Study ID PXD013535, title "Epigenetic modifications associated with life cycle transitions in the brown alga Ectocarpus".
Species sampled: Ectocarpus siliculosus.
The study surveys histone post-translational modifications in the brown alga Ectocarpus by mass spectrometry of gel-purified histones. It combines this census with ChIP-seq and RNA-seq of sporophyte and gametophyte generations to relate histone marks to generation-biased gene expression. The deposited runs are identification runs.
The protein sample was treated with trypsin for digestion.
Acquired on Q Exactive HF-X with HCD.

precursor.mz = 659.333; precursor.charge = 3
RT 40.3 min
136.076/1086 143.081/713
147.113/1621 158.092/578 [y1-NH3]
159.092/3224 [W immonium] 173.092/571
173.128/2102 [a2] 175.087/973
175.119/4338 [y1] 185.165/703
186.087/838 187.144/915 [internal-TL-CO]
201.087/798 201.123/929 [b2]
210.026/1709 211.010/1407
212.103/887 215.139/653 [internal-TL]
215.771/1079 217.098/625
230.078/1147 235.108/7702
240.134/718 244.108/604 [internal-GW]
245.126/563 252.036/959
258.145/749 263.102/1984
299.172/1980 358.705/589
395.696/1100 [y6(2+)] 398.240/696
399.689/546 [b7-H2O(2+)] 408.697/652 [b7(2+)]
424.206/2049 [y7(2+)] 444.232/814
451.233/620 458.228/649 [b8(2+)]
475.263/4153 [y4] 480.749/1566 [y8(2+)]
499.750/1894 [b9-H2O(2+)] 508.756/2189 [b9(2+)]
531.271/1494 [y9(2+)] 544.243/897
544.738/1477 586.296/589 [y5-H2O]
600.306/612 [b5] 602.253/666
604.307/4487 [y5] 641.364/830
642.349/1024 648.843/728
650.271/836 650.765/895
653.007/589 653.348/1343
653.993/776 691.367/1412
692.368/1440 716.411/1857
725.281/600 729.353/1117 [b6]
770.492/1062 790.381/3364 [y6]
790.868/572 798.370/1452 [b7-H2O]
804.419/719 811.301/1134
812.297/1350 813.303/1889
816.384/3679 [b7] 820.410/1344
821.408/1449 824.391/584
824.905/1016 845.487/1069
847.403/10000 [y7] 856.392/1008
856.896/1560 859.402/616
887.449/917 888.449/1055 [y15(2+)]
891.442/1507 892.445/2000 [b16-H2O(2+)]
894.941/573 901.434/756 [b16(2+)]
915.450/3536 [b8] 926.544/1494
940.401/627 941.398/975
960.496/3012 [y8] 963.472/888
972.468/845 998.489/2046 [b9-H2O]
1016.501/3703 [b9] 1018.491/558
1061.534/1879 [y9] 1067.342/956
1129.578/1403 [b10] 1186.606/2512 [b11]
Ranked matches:
- SINREESVTLGWEGKDR: high, 99%
Formula: C83H134N26O30 | Monoisotopic mass: 1974.9759 Da | Intensity explained: 52% | Bonds covered: 11 of 16 | Protein: Similar to Chalcone Isomerase (CHI, D7G2G9) | Neutral mass: 1974.977 Da | Residues the ladder does not order: S1-I2, N3-E5, G14-D16